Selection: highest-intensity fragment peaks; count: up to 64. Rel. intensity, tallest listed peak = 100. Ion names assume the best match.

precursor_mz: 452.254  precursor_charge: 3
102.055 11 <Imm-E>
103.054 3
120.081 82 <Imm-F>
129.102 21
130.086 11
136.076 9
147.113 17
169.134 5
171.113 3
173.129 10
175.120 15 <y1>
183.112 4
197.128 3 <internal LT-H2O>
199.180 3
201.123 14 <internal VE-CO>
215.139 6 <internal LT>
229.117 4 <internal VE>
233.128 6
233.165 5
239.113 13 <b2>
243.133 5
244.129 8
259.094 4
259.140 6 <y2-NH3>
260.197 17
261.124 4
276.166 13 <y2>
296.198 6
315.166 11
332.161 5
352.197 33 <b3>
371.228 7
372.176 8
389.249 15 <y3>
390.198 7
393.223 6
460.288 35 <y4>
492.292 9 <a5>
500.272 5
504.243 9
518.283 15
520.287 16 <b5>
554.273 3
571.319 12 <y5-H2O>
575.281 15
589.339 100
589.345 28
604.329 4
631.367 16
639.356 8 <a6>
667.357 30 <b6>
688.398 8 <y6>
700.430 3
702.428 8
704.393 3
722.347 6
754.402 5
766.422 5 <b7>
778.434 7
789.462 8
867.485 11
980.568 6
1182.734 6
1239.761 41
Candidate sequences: {"THLPAFVEALTR": 0.99}
Elemental formula: C62H99N17O17
Calculated monoisotopic mass: 1353.7405 Da
Intensity explained: 41%
Bonds covered: 9 of 11
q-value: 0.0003
Protein match: Glutathione transferase (NEMVEDRAFT_v1g179696, A7RMA1)
Position in protein: 127-138
Taxon: Nematostella vectensis
Order taken from the database: T1-H2, P4-A5

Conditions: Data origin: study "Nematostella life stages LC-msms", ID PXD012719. This one is from Nematostella vectensis. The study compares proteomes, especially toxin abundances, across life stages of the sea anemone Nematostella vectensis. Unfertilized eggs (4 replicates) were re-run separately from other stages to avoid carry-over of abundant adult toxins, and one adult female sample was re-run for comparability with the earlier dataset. Proteins were subjected to digestion with trypsin. Analysis was carried out on Q Exactive. Processing: isotope clusters collapsed and converted to charge 1; other peaks left as measured.